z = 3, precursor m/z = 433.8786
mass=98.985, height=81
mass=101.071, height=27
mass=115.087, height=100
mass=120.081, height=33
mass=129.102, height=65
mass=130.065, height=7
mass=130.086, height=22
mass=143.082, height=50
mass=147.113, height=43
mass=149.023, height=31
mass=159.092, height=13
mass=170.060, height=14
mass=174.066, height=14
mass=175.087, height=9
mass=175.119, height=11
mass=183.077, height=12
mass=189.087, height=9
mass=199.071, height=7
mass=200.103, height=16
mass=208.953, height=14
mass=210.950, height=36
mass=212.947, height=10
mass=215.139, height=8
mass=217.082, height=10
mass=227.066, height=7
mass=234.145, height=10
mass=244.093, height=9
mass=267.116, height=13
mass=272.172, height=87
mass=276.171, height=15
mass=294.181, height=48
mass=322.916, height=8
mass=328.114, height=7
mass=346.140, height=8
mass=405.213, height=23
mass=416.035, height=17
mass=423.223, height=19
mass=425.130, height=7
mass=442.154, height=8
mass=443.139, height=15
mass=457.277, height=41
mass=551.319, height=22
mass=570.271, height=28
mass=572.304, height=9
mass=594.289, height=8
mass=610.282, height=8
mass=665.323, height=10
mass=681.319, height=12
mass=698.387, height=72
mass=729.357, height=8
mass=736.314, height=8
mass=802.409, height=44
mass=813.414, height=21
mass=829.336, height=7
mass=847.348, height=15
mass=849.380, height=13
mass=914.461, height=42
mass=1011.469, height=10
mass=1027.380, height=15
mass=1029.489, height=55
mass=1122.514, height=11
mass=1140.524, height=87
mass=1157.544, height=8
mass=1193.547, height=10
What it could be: {"AAQDTDFKEFK": 0.99}
Calculated monoisotopic mass: 1298.6143 Da
Precursor mass error: -0.2 ppm
Explained intensity: 56%
Bond coverage: 9 of 10
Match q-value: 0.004
Residues whose order the peaks leave open: none
Peaks accounted for: 115.087 [a2], 1140.524 [y9-NH3], 698.387 [y5], 129.102 [y1-H2O], 1029.489 [y8], 143.082 [b2], 294.181 [y2], 147.113 [y1], 914.461 [y7], 120.081 [Imm-F], 570.271 [y9-H2O++], 101.071 [Imm-Q], 405.213 [y3-H2O], 130.086 [y1-NH3], 551.319 [y4], 813.414 [y6], 423.223 [y3], 200.103 [internal AQ], 276.171 [y2-H2O], 1011.469 [y8-H2O], 217.082 [internal DT], 244.093 [internal QD], 189.087 [internal DT-CO], 1157.544 [y9], 199.071 [internal DT-H2O]

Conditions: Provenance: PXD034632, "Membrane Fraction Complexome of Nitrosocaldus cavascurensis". Biological source: Candidatus Nitrosocaldus cavascurensis. Conditions of this sample: material: cell membrane fraction; medium: freshwater medium with 1 mM ammonium chloride and 1 mM pyruvate; setting: bioreactor batch culture at 68 °C, pH 7.0; extract: n-dodecyl-beta-D-maltoside solubilized membrane proteins, blue-native PAGE gel bands. Protease: trypsin. Measurements were performed with Q Exactive HF as the instrument. Note that fragments of known charge are reported as if singly charged.